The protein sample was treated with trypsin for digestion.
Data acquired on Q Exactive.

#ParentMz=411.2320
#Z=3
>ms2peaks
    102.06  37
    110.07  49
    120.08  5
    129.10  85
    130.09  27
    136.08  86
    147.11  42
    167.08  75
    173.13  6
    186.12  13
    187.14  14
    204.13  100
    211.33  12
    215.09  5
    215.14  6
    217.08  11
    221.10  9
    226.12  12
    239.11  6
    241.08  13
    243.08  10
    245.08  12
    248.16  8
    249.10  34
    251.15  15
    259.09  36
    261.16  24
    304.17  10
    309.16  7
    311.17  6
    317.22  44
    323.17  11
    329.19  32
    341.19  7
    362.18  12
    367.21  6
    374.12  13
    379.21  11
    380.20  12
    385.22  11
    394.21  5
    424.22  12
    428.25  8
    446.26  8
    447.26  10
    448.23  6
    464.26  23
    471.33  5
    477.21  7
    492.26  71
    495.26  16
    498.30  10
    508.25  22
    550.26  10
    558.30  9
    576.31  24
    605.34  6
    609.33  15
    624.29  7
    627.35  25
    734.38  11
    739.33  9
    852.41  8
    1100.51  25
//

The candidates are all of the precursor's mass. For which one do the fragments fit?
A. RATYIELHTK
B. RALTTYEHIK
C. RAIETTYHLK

Answer A: RATYIELHTK. Matched b and y ions: 9 for A, 1 for B and 1 for C.

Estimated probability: 99%
Peak identities: 102.06: immonium E | 110.07: immonium H | 129.10: y1-H2O | 130.09: y1-NH3 | 136.08: immonium Y | 147.11: y1 | 248.16: y2 | 329.19: b3 | 362.18: int(ELH-H2O) | 367.21: y3-H2O | 380.20: int(ELH) | 385.22: y3 | 464.26: a4 | 492.26: b4 | 498.30: y4 | 605.34: b5 | 609.33: y5-H2O | 627.35: y5 | 734.38: b6